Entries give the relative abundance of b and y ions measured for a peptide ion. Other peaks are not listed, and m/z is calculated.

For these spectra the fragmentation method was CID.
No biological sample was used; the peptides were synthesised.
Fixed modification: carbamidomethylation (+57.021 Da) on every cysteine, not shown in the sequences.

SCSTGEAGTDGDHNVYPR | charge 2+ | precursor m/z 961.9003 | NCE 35
MZ=272.172 intensity=0.05 ann=y2
MZ=335.102 intensity=0.02 ann=b3
MZ=435.235 intensity=0.32 ann=y3
MZ=436.150 intensity=0.02 ann=b4
MZ=493.171 intensity=0.04 ann=b5
MZ=534.303 intensity=0.14 ann=y4
MZ=536.744 intensity=0.02 ann=y9++
MZ=587.268 intensity=0.04 ann=y10++
MZ=622.214 intensity=0.05 ann=b6
MZ=648.346 intensity=0.33 ann=y5
MZ=651.297 intensity=0.10 ann=y12++
MZ=693.251 intensity=0.16 ann=b7
MZ=744.329 intensity=0.23 ann=y14++
MZ=750.272 intensity=0.03 ann=b8
MZ=785.405 intensity=1.00 ann=y6
MZ=794.853 intensity=0.16 ann=y15++
MZ=838.369 intensity=0.24 ann=y16++
MZ=851.320 intensity=0.06 ann=b9
MZ=900.432 intensity=0.11 ann=y7
MZ=918.384 intensity=0.14 ann=y17++
MZ=957.454 intensity=0.01 ann=y8
MZ=1072.481 intensity=0.27 ann=y9
MZ=1138.395 intensity=0.05 ann=b12
MZ=1173.528 intensity=0.11 ann=y10
MZ=1230.550 intensity=0.60 ann=y11
MZ=1275.454 intensity=0.22 ann=b13
MZ=1301.587 intensity=0.39 ann=y12
MZ=1389.497 intensity=0.08 ann=b14
MZ=1430.630 intensity=0.01 ann=y13
MZ=1487.651 intensity=0.11 ann=y14
MZ=1488.566 intensity=0.42 ann=b15
MZ=1588.699 intensity=0.04 ann=y15
MZ=1651.629 intensity=0.24 ann=b16
MZ=1675.731 intensity=0.02 ann=y16
MZ=1748.682 intensity=0.02 ann=b17

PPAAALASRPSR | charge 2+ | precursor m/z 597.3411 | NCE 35
MZ=175.119 intensity=0.06 ann=y1
MZ=195.113 intensity=0.04 ann=b2
MZ=262.151 intensity=0.02 ann=y2
MZ=266.150 intensity=0.14 ann=b3
MZ=337.187 intensity=0.15 ann=b4
MZ=337.191 intensity=0.15 ann=y6++
MZ=359.204 intensity=0.32 ann=y3
MZ=393.733 intensity=0.02 ann=y7++
MZ=408.224 intensity=0.22 ann=b5
MZ=418.243 intensity=0.08 ann=b9++
MZ=429.251 intensity=0.04 ann=y8++
MZ=464.770 intensity=0.04 ann=y9++
MZ=500.288 intensity=0.23 ann=y10++
MZ=510.285 intensity=0.20 ann=b11++
MZ=515.305 intensity=0.06 ann=y4
MZ=521.308 intensity=0.19 ann=b6
MZ=548.815 intensity=1.00 ann=y11++
MZ=592.345 intensity=0.03 ann=b7
MZ=602.337 intensity=0.03 ann=y5
MZ=673.374 intensity=0.16 ann=y6
MZ=679.377 intensity=0.09 ann=b8
MZ=786.458 intensity=0.13 ann=y7
MZ=835.478 intensity=0.37 ann=b9
MZ=857.495 intensity=0.09 ann=y8
MZ=928.532 intensity=0.06 ann=y9
MZ=932.531 intensity=0.03 ann=b10
MZ=999.569 intensity=0.08 ann=y10
MZ=1019.563 intensity=0.16 ann=b11
MZ=1096.622 intensity=0.06 ann=y11

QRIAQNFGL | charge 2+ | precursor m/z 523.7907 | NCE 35
MZ=189.123 intensity=0.25 ann=y2
MZ=235.148 intensity=0.01 ann=b4++
MZ=285.167 intensity=0.13 ann=b2
MZ=299.177 intensity=0.01 ann=b5++
MZ=336.192 intensity=0.23 ann=y3
MZ=356.198 intensity=0.05 ann=b6++
MZ=398.251 intensity=0.13 ann=b3
MZ=429.733 intensity=0.69 ann=b7++
MZ=450.235 intensity=1.00 ann=y4
MZ=458.243 intensity=0.74 ann=b8++
MZ=469.288 intensity=0.23 ann=b4
MZ=578.293 intensity=0.18 ann=y5
MZ=597.347 intensity=0.40 ann=b5
MZ=649.330 intensity=0.09 ann=y6
MZ=711.390 intensity=0.33 ann=b6
MZ=762.414 intensity=0.15 ann=y7
MZ=858.458 intensity=0.40 ann=b7
MZ=915.480 intensity=0.09 ann=b8
MZ=918.516 intensity=0.01 ann=y8